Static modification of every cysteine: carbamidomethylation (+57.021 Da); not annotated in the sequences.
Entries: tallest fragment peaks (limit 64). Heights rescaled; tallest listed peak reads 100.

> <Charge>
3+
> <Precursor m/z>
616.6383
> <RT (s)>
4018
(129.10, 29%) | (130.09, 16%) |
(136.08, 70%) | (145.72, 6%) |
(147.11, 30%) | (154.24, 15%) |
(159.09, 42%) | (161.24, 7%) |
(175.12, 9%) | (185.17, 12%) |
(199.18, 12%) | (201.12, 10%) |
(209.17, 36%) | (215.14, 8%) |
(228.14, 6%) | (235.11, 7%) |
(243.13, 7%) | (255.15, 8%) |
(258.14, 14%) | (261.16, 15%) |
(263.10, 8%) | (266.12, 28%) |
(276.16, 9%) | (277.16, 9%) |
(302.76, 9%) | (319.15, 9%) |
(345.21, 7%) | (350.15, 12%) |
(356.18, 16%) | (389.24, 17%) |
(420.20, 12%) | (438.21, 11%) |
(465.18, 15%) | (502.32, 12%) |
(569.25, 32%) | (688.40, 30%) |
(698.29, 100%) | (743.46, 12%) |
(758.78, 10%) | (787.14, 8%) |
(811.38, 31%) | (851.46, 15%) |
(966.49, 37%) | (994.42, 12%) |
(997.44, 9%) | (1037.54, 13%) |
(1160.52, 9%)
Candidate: HQATMELADYWLLEK - very high, 99%
Modified residues: none
Chemical formula: C84H126N20O25S
Calculated mass: 1846.8924 Da
Bond coverage: 12 of 14
Taxon: Drosophila melanogaster
Order not shown by the fragments: H1-Q2, A3-T4
Assigned peaks: 129.10 [y1-H2O]; 130.09 [y1-NH3]; 136.08 [imm(Y)]; 147.11 [y1]; 159.09 [imm(W)]; 215.14 [int EL-CO]; 243.13 [int EL]; 258.14 [y2-H2O]; 266.12 [b2]; 276.16 [y2]; 319.15 [b3-H2O]; 389.24 [y3]; 420.20 [b4-H2O]; 438.21 [b4]; 465.18 [int DYW]; 502.32 [y4]; 569.25 [b5]; 688.40 [y5]; 698.29 [b6]; 811.38 [b7]; 851.46 [y6]; 966.49 [y7]; 997.44 [b9]; 1037.54 [y8]

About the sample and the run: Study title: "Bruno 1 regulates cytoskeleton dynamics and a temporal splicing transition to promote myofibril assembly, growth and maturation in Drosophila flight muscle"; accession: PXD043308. The origin of the sample is Drosophila melanogaster. Sample conditions: material: flight muscle. Digestion was done with trypsin. Spectra from Q Exactive HF, fragmentation method HCD.